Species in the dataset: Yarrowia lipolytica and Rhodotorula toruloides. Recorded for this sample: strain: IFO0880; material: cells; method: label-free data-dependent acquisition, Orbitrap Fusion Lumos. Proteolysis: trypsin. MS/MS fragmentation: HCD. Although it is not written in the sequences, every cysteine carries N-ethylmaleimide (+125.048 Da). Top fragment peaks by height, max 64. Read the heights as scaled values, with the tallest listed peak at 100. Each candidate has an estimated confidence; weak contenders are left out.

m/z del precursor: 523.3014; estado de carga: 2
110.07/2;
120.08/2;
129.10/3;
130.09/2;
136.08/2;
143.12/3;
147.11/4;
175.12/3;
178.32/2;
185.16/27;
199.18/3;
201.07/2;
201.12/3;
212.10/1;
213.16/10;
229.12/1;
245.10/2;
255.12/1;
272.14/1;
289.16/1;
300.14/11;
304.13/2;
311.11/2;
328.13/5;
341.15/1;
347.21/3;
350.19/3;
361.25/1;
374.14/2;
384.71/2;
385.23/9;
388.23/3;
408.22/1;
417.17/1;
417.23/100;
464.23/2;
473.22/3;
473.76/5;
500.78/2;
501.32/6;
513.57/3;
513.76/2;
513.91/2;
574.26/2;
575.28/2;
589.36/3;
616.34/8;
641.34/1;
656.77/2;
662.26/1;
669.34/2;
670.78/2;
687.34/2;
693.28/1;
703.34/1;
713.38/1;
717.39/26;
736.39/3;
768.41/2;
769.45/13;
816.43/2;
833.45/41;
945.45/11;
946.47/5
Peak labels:
y1: 147.11
y3: 361.25
y5: 589.36
y6: 736.39
y7: 833.45
y7²⁺: 417.23
b2: 213.16
y1-H2O: 129.10
y1-NH3: 130.09
y7-CH4SO: 769.45
y7-NH3: 816.43
y7-CH4SO²⁺: 385.23
y7-H2O²⁺: 408.22
b7-H2O: 768.41
a2: 185.16
internal-VT: 201.12
internal-EV: 229.12
internal-PM(+15.99): 245.10
internal-PM(+15.99)E: 374.14
internal-PM(+15.99)EVT: 574.26
internal-PM(+15.99)EVTI: 687.34
Best match: IVPM(+15.99)EVTIK (strong)
Mods: oxidation on M4
Elemental formula: C47H84N10O14S
Monoisotopic mass: 1044.5889 Da
Mass error: -0.6 ppm
Explained intensity: 62%
Cleavages seen: 5 of 8
Observed mass: 1044.588 Da
Order not fixed by the main ion series: I1-V2, E5-V6, T7-I8
Further peaks fit a co-eluting peptide: VCTDLVNR (2+), giving y1 175.12, y2 289.16, b2 328.13, y3 388.23, y4 501.32, y5 616.34, y6 717.39, y7 945.45